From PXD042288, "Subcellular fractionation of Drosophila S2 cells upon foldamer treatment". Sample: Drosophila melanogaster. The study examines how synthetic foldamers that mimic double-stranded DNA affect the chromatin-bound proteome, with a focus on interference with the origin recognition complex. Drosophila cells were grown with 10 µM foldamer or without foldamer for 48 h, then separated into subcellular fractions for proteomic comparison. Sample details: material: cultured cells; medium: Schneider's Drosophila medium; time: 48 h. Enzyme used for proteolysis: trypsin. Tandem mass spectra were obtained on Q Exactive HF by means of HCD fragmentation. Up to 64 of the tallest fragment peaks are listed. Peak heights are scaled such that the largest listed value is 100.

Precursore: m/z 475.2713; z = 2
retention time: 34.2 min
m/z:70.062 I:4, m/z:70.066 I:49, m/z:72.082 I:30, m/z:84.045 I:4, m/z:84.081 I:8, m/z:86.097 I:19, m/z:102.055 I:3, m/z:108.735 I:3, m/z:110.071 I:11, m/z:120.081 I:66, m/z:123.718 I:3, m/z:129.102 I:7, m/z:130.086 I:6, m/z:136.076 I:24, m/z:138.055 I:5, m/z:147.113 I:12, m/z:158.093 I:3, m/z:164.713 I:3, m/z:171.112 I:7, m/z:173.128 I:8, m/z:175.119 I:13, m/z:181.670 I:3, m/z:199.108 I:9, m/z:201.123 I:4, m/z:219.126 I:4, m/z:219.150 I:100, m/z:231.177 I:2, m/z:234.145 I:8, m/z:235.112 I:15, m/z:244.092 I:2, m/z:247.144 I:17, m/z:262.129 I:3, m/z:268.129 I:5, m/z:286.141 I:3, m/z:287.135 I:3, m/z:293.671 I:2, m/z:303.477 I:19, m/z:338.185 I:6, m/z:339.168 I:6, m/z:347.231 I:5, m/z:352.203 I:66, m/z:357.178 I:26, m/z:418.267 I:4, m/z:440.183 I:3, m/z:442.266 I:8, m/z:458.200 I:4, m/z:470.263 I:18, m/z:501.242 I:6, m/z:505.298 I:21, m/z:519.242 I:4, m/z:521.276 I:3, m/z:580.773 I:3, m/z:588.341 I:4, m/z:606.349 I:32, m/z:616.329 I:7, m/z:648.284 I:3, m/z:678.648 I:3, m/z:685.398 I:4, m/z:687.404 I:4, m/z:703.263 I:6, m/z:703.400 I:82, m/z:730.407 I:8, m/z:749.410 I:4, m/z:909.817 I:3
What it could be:
1. FVPTSAISK (99%)
PTMs: none; Elemental formula: C44H72N10O13; Calculated monoisotopic mass: 948.5280 Da; Precursor error: +0.0 ppm; Explained intensity: 74%; Bond coverage: 7 of 8; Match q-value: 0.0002; Neutral mass: 948.528 Da; Residues whose order the peaks leave open: F1-V2
Interpreted peaks: y1 (147.113) | y2 (234.145) | y3 (347.231) | y4 (418.267) | y5 (505.298) | y6 (606.349) | y7 (703.400) | y7^2 (352.203) | b2 (247.144) | y1-18 (129.102) | y1-17 (130.086) | y4-17^2 (201.123) | y6-18 (588.341) | y7-18 (685.398) | a2 (219.150) | internal PT-28 (171.112) | internal PT (199.108) | internal PTS-18 (268.129) | internal PTS (286.141) | internal PTSA (357.178) | internal PTSAI (470.263) | imm. P (70.066) | imm. V (72.082) | imm. K-17 (84.081) | imm. L/I (86.097) | imm. F (120.081)